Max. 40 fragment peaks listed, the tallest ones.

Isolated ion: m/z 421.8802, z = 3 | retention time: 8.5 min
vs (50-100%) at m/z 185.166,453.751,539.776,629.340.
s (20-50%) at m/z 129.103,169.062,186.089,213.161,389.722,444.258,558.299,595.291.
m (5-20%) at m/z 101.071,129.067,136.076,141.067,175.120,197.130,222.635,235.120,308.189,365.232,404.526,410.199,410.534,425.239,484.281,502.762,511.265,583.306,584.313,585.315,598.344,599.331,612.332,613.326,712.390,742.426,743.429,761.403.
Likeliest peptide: GQGDGAYGGGLRR
Estimated confidence: 99%
Mods: none | Formula: C51H82N20O18 | Monoisotopic mass: 1262.6116 Da | Precursor error: +5.7 ppm | Matched intensity: 40% | Cleavages seen: 7 of 12 | Species: Acididesulfobacillus acetoxydans
Fragment assignments:
* 101.071 = immonium Q
* 136.076 = immonium Y
* 169.062 = b2-17
* 175.120 = y1
* 186.089 = b2
* 308.189 = y6(2+)
* 389.722 = y7(2+)
* 425.239 = y8(2+)
* 453.751 = y9(2+)
* 511.265 = y10(2+)
* 539.776 = y11(2+)
* 595.291 = y12-17(2+)
* 598.344 = y6-17
* 761.403 = y7-17

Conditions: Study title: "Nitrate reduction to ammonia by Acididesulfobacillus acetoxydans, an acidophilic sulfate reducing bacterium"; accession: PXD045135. The sample was taken from Acididesulfobacillus acetoxydans. Sample details: strain: DSM 29876; material: cells; medium: anoxic basal medium with glycerol and yeast extract; time: mid-exponential phase; treatment: sulfate as electron acceptor (20 mM sulfate). Cleavage enzyme: trypsin. These are HCD spectra acquired on Orbitrap Exploris 480.